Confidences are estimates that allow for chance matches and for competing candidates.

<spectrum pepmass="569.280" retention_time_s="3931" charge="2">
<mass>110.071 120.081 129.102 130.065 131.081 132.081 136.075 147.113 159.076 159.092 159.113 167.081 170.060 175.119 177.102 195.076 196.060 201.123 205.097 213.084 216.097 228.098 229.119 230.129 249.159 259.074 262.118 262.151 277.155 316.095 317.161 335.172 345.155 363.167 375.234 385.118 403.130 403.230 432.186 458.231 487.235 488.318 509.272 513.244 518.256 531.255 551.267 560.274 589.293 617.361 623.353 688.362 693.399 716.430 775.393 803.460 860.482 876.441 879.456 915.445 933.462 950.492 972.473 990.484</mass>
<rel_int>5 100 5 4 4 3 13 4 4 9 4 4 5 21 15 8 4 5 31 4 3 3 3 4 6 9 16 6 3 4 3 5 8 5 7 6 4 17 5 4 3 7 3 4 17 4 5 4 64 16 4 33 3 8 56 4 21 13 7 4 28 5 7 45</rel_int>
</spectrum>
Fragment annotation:
| m/z | ion |
|---|---|
| 175.119 | y(1) +R |
| 403.230 | y(3) +LD |
| 518.256 | y(4) +D |
| 589.293 | y(5) +A |
| 688.362 | y(6) +V |
| 775.393 | y(7) +S |
| 876.441 | y(8) +T |
| 933.462 | y(9) +G |
| 990.484 | y(10) +G |
| 205.097 | b(2) +FG |
| 262.118 | b(3) +G |
| 363.167 | b(4) +T |
| 915.445 | y(9)-H2O |
| 458.231 | y(9)-H2O++ |
| 972.473 | y(10)-H2O |
| 487.235 | y(10)-NH3++ |
| 345.155 | b(4)-H2O |
| 432.186 | b(5)-H2O |
| 531.255 | b(6)-H2O |
| 177.102 | a(2) |
| 335.172 | a(4) |
| 560.274 | precursor-H2O++ |
| 131.081 | internal-GT-CO |
| 159.076 | internal-GT |
| 201.123 | internal-DL-CO |
| 216.097 | internal-GGT |
| 229.119 | internal-DL |
| 120.081 | imm(F) |
Top hit: FGGTSVADLDR - secure, 99%
Explained intensity: 71%; Bonds covered: 9 of 10; Neutral mass: 1136.545 Da

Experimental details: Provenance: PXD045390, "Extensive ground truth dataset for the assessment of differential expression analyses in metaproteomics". Peptides were produced with trypsin as the protease. Measured on Orbitrap Exploris 480 (HCD).